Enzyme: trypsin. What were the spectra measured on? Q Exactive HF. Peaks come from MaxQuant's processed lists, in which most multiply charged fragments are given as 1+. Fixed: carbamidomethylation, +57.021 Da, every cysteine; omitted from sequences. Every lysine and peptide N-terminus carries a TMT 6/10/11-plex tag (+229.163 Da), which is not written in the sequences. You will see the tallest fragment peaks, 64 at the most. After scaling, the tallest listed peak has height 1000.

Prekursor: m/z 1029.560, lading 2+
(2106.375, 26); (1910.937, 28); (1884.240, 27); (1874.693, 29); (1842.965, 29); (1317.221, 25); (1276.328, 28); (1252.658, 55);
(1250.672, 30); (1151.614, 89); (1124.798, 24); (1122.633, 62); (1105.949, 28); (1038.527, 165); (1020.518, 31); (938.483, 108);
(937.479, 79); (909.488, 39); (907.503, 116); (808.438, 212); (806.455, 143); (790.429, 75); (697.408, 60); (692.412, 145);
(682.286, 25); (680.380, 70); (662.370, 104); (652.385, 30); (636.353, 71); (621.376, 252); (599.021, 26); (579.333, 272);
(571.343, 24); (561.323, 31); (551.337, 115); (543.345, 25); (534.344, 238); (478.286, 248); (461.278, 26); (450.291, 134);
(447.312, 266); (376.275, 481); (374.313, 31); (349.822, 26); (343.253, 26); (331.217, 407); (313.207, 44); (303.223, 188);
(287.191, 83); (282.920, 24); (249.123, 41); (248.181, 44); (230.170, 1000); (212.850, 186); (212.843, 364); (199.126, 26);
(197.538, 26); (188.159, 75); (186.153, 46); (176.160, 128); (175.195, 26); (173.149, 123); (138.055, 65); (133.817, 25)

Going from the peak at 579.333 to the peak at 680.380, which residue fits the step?
The difference is 101.047, which corresponds to threonine (T), residue mass 101.048.

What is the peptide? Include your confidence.
TFTTQETLTNASSAK [firm, 99%]

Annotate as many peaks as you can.
tag ion 230.170; internal FT 249.123; a_1+ 303.223; b_1+ 331.217; y_1+ 376.275; y_2+ 447.312; a_2+ 450.291; b_2+ 478.286; y_3+ 534.344; a_3+ 551.337; y_9++ 561.323; b_3+ 579.333; y_4+ 621.376; a_4+ 652.385; b_4-H2O+ 662.370; b_4+ 680.380; y_5+ 692.412; b_5-H2O+ 790.429; y_6+ 806.455; b_5+ 808.438; y_7+ 907.503; a_6+ 909.488; b_6+ 937.479; b_7-H2O+ 1020.518; b_7+ 1038.527; b_8+ 1151.614; y_10+ 1250.672; b_9+ 1252.658

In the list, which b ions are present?
b1, b2, b3, b4, b5, b6, b7, b8 and b9.

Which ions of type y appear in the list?
y1, y2, y3, y4, y5, y6, y7, y9 and y10.